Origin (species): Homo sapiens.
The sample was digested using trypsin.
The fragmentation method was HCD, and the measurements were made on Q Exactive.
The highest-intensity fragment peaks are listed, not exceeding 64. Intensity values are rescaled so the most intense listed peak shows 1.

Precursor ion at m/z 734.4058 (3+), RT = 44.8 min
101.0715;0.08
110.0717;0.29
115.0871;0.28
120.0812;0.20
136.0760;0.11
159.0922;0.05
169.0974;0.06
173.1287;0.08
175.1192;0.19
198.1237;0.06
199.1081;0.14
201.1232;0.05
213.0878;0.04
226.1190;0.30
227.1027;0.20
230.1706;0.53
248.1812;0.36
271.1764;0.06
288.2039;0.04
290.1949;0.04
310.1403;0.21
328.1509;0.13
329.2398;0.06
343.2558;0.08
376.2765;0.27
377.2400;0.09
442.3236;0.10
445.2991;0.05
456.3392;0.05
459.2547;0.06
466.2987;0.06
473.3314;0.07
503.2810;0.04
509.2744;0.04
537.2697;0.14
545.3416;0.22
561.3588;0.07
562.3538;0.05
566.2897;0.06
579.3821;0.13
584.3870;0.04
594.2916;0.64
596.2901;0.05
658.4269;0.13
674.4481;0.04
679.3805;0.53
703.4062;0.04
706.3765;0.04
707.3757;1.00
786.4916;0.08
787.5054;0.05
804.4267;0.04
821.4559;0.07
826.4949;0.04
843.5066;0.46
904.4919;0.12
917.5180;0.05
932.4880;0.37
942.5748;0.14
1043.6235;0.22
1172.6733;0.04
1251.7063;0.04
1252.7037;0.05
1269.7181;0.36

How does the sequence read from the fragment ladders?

From precursor m/z 734.4058 and charge 3+, the neutral mass comes to 2200.196 Da.

Stepping through the y ions from the C-terminus, beginning from water plus a proton (19.018):
y1 175.1192: +156.1014 = R
y2 288.2039: +113.0847 = L/I
y? 545.3416: +257.1377 = tentatively R + T, order unknown
y? 658.4269: +113.0853 = L/I
y? 786.4916: +128.0647 = Q
y? 843.5066: +57.0150 = G
y? 942.5748: +99.0682 = V
y? 1043.6235: +101.0487 = T
y? 1172.6733: +129.0498 = E
y? 1269.7181: +97.0448 = P
From the final y ion to the full peptide (MH+): 931.48 = a stretch of undetermined residues

b series, reading in from the N-terminus, initial value a proton (1.007):
b1 377.2400: +376.2327 = F with the terminal +229.16
b2 537.2697: +160.0297 = C(+57.02)
b3 594.2916: +57.0219 = G
b4 707.3757: +113.0841 = L/I
b5 804.4267: +97.0510 = P
b6 932.4880: +128.0613 = Q

These singly charged ions give only part of the sequence: [+229.1629]-FC[+57.0215]GLPQPETVGQL(257.1377 Da)LR. Mass does not tell L from I, so L stands for either.

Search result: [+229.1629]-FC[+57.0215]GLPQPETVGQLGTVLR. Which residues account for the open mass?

257.1377 Da is GTV, whose residues add up to 257.138.
The peptide's calculated mass is 2200.188 Da.

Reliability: near certain, 99%
Peaks accounted for: {"Q immonium": 101.0715, "F immonium": 120.0812, "int TV-CO": 173.1287, "y(1)": 175.1192, "int PQ-CO": 198.1237, "int PE-CO": 199.1081, "int TV": 201.1232, "int PQ": 226.1190, "int PE": 227.1027, "tag ion": 230.1706, "y(2)-NH3": 271.1764, "y(2)": 288.2039, "int PET-H2O": 310.1403, "int PET": 328.1509, "b(1)": 377.2400, "a(2)": 509.2744, "b(2)": 537.2697, "y(5)": 545.3416, "b(3)": 594.2916, "y(6)": 658.4269, "a(4)": 679.3805, "b(4)": 707.3757, "y(7)": 786.4916, "b(5)": 804.4267, "y(8)": 843.5066, "a(6)": 904.4919, "b(6)": 932.4880, "y(9)": 942.5748, "y(10)": 1043.6235, "y(11)": 1172.6733, "y(12)-H2O": 1251.7063, "y(12)-H2O+i": 1252.7037, "y(12)": 1269.7181}